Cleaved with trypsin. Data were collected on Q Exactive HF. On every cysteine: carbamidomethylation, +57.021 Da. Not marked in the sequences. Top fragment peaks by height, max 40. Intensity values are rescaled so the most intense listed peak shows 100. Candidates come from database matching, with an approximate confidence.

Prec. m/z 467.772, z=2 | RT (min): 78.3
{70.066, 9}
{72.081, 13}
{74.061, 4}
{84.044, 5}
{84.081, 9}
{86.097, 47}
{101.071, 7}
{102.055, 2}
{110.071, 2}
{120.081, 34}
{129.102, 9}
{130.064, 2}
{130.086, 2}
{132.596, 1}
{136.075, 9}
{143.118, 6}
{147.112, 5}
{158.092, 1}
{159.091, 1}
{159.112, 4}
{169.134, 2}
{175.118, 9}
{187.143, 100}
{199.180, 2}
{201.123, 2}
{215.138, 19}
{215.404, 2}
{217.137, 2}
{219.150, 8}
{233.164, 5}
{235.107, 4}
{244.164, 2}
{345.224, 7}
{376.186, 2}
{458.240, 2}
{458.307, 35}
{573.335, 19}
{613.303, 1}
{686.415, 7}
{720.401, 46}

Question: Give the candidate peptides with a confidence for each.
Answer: TLFDLGLR (secure, 99%)

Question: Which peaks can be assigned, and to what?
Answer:
| m/z | ion |
|---|---|
| 187.143 | a2 |
| 86.097 | Imm-L/I |
| 720.401 | y6 |
| 458.307 | y4 |
| 120.081 | Imm-F |
| 215.138 | b2 |
| 573.335 | y5 |
| 175.118 | y1 |
| 345.224 | y3 |
| 74.061 | a1 |
| 376.186 | int LFD |
| 158.092 | y1-NH3 |